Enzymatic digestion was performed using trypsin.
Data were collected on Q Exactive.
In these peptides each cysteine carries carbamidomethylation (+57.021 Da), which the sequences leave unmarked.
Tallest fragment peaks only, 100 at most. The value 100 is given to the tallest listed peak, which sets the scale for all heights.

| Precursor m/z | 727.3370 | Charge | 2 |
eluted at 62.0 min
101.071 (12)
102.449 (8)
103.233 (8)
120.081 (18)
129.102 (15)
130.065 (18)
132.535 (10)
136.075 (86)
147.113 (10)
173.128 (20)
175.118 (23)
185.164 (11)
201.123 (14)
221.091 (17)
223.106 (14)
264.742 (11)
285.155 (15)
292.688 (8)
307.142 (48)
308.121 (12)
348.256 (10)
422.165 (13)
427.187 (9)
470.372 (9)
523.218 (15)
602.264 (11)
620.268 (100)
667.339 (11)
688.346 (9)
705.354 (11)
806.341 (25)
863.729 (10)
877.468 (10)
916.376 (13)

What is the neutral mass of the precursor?
In daltons, 1452.659, from (m/z − 1.00728) × 2.

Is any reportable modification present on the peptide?
No modifications to list.

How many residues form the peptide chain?
Length: 12 residues.

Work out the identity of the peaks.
{"147.113": "y1 +K", "307.142": "y2 +C", "422.165": "y3 +D", "523.218": "y4 +T", "620.268": "y5 +P", "806.341": "y6 +W", "201.123": "b2 +LS", "129.102": "y1-H2O", "602.264": "y5-H2O", "173.128": "a2", "221.091": "int(YG)", "285.155": "int(GVQ)", "308.121": "int(SYG)", "101.071": "immonium Q", "136.075": "immonium Y"}

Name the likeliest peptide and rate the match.
* LSYGVQWPTDCK, confident, 99%

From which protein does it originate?
Signal peptidase I (lepB, A0A0K2GFH6), residues 87 to 98.